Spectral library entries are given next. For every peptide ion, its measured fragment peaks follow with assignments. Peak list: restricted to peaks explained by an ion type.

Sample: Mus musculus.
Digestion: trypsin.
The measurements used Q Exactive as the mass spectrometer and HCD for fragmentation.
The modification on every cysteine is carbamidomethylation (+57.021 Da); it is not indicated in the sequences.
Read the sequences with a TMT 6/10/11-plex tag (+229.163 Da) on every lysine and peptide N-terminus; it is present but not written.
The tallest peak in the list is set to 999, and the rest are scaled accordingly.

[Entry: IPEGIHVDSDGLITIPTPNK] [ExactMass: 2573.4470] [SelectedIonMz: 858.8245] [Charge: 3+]
       mz    I(rel)     label
   110.07       588    imm(H)
   171.11       102    int GI
   199.11        78    int PT
   230.17       881 whole tag
   237.13        57    int HV
   294.19       204      y3^2
   315.26       237        a1
   343.25       520        b1
   352.16        55   int HVD
   376.28       438        y1
   438.76       745      b6^2
   488.30       194      b7^2
   490.32       154        y2
   545.81       329      b8^2
   569.35       113        b3
   587.37       999        y3
   589.33        54      b9^2
   589.83        56 b9^2 iso1
   626.37       222        b4
   637.83        87 b10-H2O^2
   646.84       250     b10^2
   666.34       134 b11-H2O^2
   675.35       745     b11^2
   688.42       100        y4
   711.46       138        a5
   731.89       117     b12^2
   732.39       126 b12^2 iso1
   739.46       552        b5
   785.47       673        y5
   829.95        95 b14-H2O^2
   876.51       143        b6
   898.56        58        y6
//
Certainty: near certain